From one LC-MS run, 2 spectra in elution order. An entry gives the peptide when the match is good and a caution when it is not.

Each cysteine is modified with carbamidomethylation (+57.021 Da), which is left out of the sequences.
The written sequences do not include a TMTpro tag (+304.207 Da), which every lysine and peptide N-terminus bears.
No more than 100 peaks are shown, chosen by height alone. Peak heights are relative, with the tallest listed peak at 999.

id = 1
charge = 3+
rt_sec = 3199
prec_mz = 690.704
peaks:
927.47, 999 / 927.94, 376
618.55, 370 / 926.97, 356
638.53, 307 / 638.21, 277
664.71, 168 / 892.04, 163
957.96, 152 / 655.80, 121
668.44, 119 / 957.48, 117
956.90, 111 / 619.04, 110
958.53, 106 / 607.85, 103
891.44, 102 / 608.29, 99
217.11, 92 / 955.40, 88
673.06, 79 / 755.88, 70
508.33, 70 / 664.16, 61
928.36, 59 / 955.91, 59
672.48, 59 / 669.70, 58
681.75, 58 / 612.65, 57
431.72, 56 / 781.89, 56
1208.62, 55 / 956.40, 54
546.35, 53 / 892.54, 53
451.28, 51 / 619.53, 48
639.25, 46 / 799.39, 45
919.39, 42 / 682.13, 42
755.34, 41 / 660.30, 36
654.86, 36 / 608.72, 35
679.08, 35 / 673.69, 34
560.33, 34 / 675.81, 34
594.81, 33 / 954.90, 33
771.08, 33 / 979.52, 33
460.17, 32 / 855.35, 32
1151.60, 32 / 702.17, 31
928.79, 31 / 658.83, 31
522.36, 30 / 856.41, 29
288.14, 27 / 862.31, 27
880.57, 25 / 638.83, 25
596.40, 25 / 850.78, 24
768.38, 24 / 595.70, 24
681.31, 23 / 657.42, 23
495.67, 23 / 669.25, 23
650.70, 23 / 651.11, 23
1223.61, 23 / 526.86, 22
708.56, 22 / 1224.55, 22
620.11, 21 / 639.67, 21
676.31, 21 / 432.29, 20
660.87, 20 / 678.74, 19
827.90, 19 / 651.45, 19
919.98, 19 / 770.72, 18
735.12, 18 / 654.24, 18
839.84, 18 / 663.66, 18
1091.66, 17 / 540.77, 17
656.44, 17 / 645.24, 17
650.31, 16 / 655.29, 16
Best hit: no reliable match
Neutral mass: 2069.090 Da

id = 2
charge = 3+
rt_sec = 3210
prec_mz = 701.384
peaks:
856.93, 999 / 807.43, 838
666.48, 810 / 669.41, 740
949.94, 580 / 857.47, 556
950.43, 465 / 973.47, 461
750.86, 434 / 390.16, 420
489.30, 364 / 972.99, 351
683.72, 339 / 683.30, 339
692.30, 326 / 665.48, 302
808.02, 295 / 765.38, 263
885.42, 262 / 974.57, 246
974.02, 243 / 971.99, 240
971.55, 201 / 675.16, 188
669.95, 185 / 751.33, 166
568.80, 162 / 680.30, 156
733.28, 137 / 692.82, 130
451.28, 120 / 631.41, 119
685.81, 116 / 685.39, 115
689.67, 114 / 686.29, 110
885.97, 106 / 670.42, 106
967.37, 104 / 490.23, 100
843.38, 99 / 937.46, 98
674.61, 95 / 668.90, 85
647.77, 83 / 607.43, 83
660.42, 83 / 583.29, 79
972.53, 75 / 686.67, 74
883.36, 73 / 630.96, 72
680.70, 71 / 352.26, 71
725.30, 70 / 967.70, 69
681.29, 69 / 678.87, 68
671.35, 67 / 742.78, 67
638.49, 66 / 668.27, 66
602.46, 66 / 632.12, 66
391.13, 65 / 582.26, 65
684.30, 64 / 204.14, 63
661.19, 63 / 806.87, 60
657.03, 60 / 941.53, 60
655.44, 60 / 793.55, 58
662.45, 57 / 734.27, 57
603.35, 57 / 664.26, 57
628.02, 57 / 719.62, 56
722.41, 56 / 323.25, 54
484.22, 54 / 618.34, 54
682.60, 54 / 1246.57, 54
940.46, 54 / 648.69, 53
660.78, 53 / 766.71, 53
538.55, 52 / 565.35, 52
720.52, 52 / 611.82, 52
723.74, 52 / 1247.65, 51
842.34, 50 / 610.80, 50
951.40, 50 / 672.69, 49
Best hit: no confident match
Neutral mass: 2101.130 Da

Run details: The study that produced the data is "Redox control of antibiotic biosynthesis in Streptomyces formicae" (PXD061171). The biological source of the sample is Streptomyces formicae. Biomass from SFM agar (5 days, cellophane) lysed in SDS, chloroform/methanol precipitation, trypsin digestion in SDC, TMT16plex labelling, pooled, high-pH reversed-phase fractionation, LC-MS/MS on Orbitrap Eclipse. Conditions of this sample: material: whole-cell biomass; medium: SFM agar; time: 5 days growth. Protease: trypsin. The peptide ions were fragmented by CID; the mass spectrometer was Orbitrap Eclipse. Low-resolution MS/MS; allow 0.5 m/z on fragment masses.